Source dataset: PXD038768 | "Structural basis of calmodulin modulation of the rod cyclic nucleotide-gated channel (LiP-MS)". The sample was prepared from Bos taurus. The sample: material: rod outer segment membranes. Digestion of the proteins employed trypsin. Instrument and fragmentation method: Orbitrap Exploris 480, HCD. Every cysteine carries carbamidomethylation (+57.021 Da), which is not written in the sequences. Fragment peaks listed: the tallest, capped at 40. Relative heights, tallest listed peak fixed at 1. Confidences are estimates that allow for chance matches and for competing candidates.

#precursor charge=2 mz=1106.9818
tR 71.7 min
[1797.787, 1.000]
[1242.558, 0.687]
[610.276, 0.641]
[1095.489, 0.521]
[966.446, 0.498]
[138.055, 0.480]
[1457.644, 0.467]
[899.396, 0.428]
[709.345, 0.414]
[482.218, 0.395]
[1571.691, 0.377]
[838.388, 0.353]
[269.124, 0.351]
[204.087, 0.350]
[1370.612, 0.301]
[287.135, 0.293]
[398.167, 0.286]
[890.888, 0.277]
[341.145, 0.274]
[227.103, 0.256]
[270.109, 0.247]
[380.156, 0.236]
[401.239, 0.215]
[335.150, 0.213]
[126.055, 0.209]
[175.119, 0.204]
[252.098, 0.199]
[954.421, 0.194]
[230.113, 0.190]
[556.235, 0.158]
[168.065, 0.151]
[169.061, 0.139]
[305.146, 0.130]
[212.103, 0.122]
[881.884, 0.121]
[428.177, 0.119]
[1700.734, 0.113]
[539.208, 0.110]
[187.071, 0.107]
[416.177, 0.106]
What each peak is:
175.12: y1
335.15: y2
482.22: y3
610.28: y4
709.35: y5
838.39: y6
966.45: y7
1095.49: y8
1242.56: y9
1370.61: y10
1457.64: y11
1571.69: y12
1700.73: y13
1797.79: y14
899.40: y14++
187.07: b2
416.18: b4
890.89: y14-NH3++
954.42: y15-H2O++
169.06: b2-H2O
270.11: b3-H2O
398.17: b4-H2O
212.10: int. TQ-H2O
227.10: int. PE
230.11: int. TQ
269.12: int. GTQ-H2O
287.14: int. GTQ
341.15: int. PEN
428.18: int. PENS
556.24: int. PENSQ
Match: EGTQPENSQFEQEVQFCR (99%)
Monoisotopic mass: 2211.9491 Da | Mass error: -0.0 ppm | Share of listed intensity explained: 82% | Bond coverage: 15 of 17 | Organism: Bos taurus | Neutral mass: 2211.949 Da | Residues whose order the peaks leave open: E1-G2, T3-Q4